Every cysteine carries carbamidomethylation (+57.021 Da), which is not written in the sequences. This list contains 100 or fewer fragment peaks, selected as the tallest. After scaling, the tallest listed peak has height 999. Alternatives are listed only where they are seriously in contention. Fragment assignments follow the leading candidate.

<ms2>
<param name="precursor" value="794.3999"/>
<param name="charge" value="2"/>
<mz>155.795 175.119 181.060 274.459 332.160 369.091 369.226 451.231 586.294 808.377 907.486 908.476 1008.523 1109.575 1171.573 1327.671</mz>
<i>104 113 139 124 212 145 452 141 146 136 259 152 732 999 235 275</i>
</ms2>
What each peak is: 175.119 = y1 +R; 369.226 = y3 +PP; 907.486 = y8; 1008.523 = y9 +T; 1109.575 = y10 +T; 1327.671 = y12 +AF; 332.160 = b3 +YPA
Call: YPAFTTNPQAQPPR (99%)
Modifications: none
Precursor error: +0.7 ppm
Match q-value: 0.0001
Protein match: Ubiquitin carboxyl-terminal hydrolase (LOC113501671, A0A7E5WDB1)
Position in protein: 289-302
Order not shown by the fragments: Y1-P2, N7-Q11

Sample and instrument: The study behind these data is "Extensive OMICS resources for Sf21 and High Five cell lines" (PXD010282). The study covers Spodoptera frugiperda and Trichoplusia ni. Experimental condition: strain: High Five; material: cells; extract: tryptic peptides, high pH reversed-phase prefractionated; method: MaxQuant Andromeda peak list, HCD FTMS. Enzyme: trypsin. Processing: isotope clusters collapsed and converted to charge 1; other peaks left as measured.